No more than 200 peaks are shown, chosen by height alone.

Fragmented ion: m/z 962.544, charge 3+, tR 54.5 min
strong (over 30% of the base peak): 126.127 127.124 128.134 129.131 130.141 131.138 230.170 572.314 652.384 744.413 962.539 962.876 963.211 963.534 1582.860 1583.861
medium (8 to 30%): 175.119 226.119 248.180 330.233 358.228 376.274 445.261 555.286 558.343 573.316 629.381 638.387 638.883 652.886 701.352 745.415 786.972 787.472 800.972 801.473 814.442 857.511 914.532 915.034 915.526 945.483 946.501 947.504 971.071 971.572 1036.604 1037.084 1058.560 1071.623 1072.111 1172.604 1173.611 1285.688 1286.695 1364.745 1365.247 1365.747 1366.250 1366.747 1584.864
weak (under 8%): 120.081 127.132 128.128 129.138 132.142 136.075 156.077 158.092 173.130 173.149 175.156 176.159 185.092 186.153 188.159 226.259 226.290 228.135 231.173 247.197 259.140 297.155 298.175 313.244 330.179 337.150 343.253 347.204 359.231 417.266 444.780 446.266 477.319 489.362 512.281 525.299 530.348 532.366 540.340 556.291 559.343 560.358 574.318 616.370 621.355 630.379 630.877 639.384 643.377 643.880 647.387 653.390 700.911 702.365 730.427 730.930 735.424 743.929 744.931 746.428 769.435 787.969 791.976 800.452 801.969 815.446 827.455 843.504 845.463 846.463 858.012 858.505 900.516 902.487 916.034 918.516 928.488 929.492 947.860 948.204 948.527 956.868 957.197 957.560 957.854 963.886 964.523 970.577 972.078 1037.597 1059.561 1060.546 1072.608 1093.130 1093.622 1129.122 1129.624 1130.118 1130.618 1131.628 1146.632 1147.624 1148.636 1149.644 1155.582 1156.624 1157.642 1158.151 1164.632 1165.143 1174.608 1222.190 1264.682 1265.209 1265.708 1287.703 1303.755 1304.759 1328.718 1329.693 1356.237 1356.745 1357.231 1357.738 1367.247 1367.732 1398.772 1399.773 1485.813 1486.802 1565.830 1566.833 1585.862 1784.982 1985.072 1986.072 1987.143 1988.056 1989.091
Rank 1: [+229.1629]-QSLADTTK[+229.1629]PSLINIMIEPQATR, 99%
Modified residues: a TMT 6/10/11-plex tag on the N-terminus and a TMT 6/10/11-plex tag on K8
Molecular formula: C120[13C]8H219N31[15N]2O39S
Matched intensity: 78%
Bonds covered: 19 of 21
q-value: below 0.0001
Protein's organism: Homo sapiens
What each peak is:
  126.127 tag reporter
  127.124 tag reporter
  127.132 tag reporter
  128.128 tag reporter
  128.134 tag reporter
  129.131 tag reporter
  129.138 tag reporter
  130.141 tag reporter
  131.138 tag reporter
  132.142 tag reporter iso1
  158.092 y1-NH3
  175.119 y1
  185.092 internal PS
  226.119 internal PQ
  228.135 internal IN
  230.170 whole tag
  231.173 whole tag iso1
  259.140 y2-NH3
  297.155 internal PQA
  298.175 internal PSL
  330.179 y3-NH3
  330.233 a1
  347.204 y3
  358.228 b1
  359.231 b1 iso1
  417.266 a2
  445.261 b2
  446.266 b2 iso1
  525.299 internal PSLIN
  530.348 a3
  540.340 b3-H2O
  555.286 y5-NH3
  556.291 y5-NH3 iso1
  558.343 b3
  559.343 b3 iso1
  560.358 internal TTK[+229.1629]
  572.314 y5
  573.316 y5 iso1
  574.318 y5 iso2
  629.381 b4
  630.379 b4 iso1
  638.387 internal PSLINI
  639.384 internal PSLINI iso1
  643.377 b8-H2O²⁺
  643.880 b8-H2O²⁺ iso1
  652.384 b8²⁺
  652.886 b8²⁺ iso1
  653.390 b8²⁺ iso2
  700.911 b9²⁺
  701.352 y6
  735.424 b10-H2O²⁺
  744.413 b5
  745.415 b5 iso1
  800.972 b11²⁺
  801.473 b11²⁺ iso1
  801.969 b11²⁺ iso2
  814.442 y7
  815.446 y7 iso1
  827.455 b6-H2O
  845.463 b6
  846.463 b6 iso1
  857.511 b12²⁺
  858.012 b12²⁺ iso1
  914.532 b13²⁺
  915.034 b13²⁺ iso1
  928.488 b7-H2O
  929.492 b7-H2O iso1
  945.483 y8
  946.501 b7
  947.504 b7 iso1
  956.868 p-NH3³⁺
  957.197 p-NH3³⁺ iso1
  962.539 p³⁺
  962.876 p³⁺ iso1
  963.211 p³⁺ iso2
  971.071 b14²⁺
  971.572 b14²⁺ iso1
  972.078 b14²⁺ iso2
  1036.604 b15²⁺
  1058.560 y9
  1059.561 y9 iso1
  1071.623 y17²⁺
  1093.130 b16²⁺
  1093.622 b16²⁺ iso1
  1129.122 y18²⁺
  1129.624 y18²⁺ iso1
  1130.118 y18²⁺ iso2
  1130.618 y18²⁺ iso3
  1155.582 y10-NH3
  1157.642 b17²⁺
  1158.151 b17²⁺ iso1
  1164.632 y19²⁺
  1165.143 y19²⁺ iso1
  1172.604 y10
  1173.611 y10 iso1
  1174.608 y10 iso2
  1264.682 y21²⁺
  1285.688 y11
  1286.695 y11 iso1
  1287.703 y11 iso2
  1303.755 b8
  1304.759 b8 iso1
  1356.237 b21²⁺
  1356.745 b21²⁺ iso1
  1398.772 y12
  1399.773 y12 iso1
  1485.813 y13
  1565.830 y14-NH3
  1566.833 y14-NH3 iso1
  1582.860 y14
  1583.861 y14 iso1
  1584.864 y14 iso2
  1585.862 y14 iso3

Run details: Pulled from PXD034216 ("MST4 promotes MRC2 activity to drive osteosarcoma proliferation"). Sample: Homo sapiens. Experimental condition: strain: SaOS-2; material: osteosarcoma cells; tmt mix: MST4 overexpression and empty vector control, three replicates each. The peptides come from proteins digested with trypsin. MS instrument: Orbitrap Fusion | fragmentation: HCD.